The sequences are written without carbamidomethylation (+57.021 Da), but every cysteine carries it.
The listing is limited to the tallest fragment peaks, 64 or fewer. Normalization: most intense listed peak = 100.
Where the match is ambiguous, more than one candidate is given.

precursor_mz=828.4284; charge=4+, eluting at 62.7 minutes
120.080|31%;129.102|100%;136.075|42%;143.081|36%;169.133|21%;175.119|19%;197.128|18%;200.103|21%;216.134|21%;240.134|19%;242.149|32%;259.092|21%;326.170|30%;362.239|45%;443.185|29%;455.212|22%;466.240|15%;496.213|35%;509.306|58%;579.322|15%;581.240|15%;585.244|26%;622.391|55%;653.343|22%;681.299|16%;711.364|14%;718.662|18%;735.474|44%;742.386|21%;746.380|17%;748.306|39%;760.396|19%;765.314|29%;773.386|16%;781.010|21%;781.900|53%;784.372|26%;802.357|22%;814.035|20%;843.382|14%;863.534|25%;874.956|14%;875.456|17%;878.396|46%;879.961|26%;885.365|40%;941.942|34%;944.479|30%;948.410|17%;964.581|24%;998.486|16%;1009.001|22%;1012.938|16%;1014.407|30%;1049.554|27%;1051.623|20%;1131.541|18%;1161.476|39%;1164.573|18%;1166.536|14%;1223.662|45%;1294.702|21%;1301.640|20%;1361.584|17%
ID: (carb)-VVEKDNDVLLHWAPVEEAGDSTQILFSKK
Certainty: high
Molecular formula: C148H232N38O48
Monoisotopic mass: 3309.6881 Da
Precursor mass error: -1.1 ppm
Share of listed intensity explained: 46%
Protein match: TBC1 domain family member 17 (TBC1D17, Q9HA65)
Protein positions: 37-65
Organism: Homo sapiens
Precursor neutral mass: 3309.684 Da
Order not shown by the fragments: E3-D7, V8-H11, P14-V15, G19-S21, S27-K29
Assigned peaks: y1-H2O+ = 129.10 | y4+ = 509.31 | y5+ = 622.39 | b13++ = 781.90 | y3+ = 362.24 | y11+ = 1223.66 | y6+ = 735.47 | b1+ = 143.08 | b2+ = 242.15 | F immonium = 120.08 | b16++ = 944.48 | internal PVE = 326.17 | b15++ = 879.96 | y7+ = 863.53 | y8+ = 964.58 | b17++ = 1009.00 | internal PVEE = 455.21 | b11++ = 653.34 | y12+ = 1294.70 | y16++ isotope = 875.46 | b12++ = 746.38 | b13-NH3++ = 773.39 | b7+ = 843.38 | y16++ = 874.96

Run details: The sample was sourced from Homo sapiens. The sample: clinical group: histologically normal; time: fetal; material: testis; extract: basic reversed-phase peptide fractionation; method: basic reversed-phase fractionation, LTQ Orbitrap Elite; fraction: 12. Peptides were generated by digestion with trypsin. How were the ions fragmented? By HCD.